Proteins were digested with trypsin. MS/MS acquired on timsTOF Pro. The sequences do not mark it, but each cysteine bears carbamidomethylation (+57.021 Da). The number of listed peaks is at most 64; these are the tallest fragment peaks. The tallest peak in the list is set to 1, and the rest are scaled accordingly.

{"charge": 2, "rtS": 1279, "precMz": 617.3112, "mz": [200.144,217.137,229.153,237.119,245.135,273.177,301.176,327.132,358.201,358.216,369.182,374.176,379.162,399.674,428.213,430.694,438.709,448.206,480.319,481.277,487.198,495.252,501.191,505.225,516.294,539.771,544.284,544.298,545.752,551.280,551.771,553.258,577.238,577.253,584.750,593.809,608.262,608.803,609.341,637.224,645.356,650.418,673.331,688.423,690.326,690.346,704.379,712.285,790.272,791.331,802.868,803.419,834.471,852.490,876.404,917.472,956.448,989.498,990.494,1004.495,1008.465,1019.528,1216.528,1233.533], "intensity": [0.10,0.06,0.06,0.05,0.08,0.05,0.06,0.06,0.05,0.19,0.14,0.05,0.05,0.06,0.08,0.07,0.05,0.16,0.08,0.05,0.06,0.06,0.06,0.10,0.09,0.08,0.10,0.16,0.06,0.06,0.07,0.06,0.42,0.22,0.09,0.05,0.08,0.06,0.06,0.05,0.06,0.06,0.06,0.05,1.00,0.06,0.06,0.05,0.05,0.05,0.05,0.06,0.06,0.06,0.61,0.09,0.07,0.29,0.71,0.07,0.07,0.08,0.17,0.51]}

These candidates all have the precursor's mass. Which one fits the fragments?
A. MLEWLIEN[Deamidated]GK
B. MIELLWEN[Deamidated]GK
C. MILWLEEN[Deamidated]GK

Final answer: C, MILWLEEN[Deamidated]GK.

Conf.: 0.90
Annotated peaks: a2 (217.137), b2 (245.135), b3 (358.216), y7++ (438.709), y4 (448.206), y8++ (495.252), b4 (544.298), y5 (577.253), prec-NH3++ (608.803), y6 (690.326), y7 (876.404), y8 (989.498)